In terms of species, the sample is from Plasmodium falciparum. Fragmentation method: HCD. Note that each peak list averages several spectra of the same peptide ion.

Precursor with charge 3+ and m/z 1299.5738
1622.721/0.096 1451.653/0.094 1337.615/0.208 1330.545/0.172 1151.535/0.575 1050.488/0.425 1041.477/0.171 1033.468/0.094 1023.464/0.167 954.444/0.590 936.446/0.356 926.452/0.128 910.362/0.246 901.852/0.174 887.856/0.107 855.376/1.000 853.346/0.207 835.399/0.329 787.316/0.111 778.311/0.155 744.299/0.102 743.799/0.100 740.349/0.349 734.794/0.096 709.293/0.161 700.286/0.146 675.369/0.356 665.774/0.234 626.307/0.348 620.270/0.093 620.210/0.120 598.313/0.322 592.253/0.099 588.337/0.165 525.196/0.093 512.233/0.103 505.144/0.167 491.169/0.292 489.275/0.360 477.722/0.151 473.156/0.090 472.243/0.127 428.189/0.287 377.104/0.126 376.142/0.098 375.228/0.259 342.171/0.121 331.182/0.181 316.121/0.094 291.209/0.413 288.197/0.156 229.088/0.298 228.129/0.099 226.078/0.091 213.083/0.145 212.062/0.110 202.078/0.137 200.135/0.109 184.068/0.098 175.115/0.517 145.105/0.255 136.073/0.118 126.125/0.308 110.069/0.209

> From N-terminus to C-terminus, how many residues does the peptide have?
33 residues in total.

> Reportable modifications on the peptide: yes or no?
Yes, namely an iTRAQ 4-plex tag on the N-terminus, carbamidomethylation on C9 and carbamidomethylation on C27.

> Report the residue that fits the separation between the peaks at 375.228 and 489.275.
The two peaks differ by 114.047; this matches asparagine (N), residue mass 114.043.

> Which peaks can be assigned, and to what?
H immonium 110.07
intact tag 145.11
y1 175.12
int(SN-H2O) 184.07
int(NL-CO) 200.14
int(SN) 202.08
int(NL) 228.13
int(NN) 229.09
y2 288.20
int(SNN) 316.12
b1 331.18
int(NNL) 342.17
y3 375.23
int(SSSN) 376.14
int(SC[Carbamidomethyl]E) 377.10
b6²⁺ 428.19
y4-NH3 472.24
b7²⁺ 477.72
y4 489.28
b8-H2O²⁺ 512.23
y5 588.34
b9-H2O²⁺ 592.25
a4 598.31
b4 626.31
b10²⁺ 665.77
y6 675.37
b11-H2O²⁺ 700.29
b11²⁺ 709.29
b5 740.35
b12-H2O²⁺ 743.80
b12-NH3²⁺ 744.30
b13-H2O²⁺ 787.32
y7 835.40
b14²⁺ 853.35
b6 855.38
b15-NH3²⁺ 901.85
b15²⁺ 910.36
a7 926.45
y8 936.45
b7 954.44
b8-H2O 1023.46
y9-NH3 1033.47
b8 1041.48
y9 1050.49
y10 1151.54
b10 1330.55
y11 1337.62
y12 1451.65
y14 1622.72

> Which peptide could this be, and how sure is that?
* [iTRAQ4plex]-WTGHNDVSC[Carbamidomethyl]ESSSNNLVENGNNWTNTC[Carbamidomethyl]SVNSIR	0.99

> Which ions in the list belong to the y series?
y1, y2, y3, y4, y5, y6, y7, y8, y9, y10, y11, y12 and y14.

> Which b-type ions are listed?
b1, b4, b5, b6, b7, b8, b10, b11, b14 and b15.